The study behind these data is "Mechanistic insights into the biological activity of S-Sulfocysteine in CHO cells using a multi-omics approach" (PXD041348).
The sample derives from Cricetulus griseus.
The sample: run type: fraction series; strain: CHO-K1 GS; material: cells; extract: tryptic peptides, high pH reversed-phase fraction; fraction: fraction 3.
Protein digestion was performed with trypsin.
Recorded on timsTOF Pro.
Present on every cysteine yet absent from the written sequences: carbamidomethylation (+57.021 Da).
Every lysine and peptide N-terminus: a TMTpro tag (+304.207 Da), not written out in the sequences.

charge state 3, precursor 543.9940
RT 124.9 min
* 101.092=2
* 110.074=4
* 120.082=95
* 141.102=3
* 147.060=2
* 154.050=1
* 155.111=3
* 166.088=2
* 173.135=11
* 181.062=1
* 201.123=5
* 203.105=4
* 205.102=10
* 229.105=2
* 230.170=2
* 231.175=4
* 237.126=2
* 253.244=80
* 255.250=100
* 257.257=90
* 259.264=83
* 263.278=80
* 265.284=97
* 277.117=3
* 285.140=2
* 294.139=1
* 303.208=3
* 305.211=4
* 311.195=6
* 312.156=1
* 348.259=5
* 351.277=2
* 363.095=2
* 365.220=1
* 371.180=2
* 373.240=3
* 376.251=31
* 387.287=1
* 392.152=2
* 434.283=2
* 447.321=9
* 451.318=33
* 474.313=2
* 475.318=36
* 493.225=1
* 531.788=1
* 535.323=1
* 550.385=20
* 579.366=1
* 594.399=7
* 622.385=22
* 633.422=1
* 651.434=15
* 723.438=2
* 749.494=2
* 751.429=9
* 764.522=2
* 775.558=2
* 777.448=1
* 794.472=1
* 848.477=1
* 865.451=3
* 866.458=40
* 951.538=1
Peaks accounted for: [(120.082, "imm F"), (866.458, "b5+"), (475.318, "b2+"), (451.318, "y1+"), (376.251, "b1+"), (622.385, "b3+"), (550.385, "y2+"), (651.434, "y3+"), (751.429, "b4+"), (447.321, "a2+"), (594.399, "a3+"), (348.259, "a1+"), (305.211, "cleaved tag"), (723.438, "a4+"), (764.522, "y4+"), (633.422, "y3-H2O+")]
Leading candidate: AVFEDLTVK
Est. probability: 99%
Mods: only the fixed ones; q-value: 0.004; Precursor neutral mass: 1628.960 Da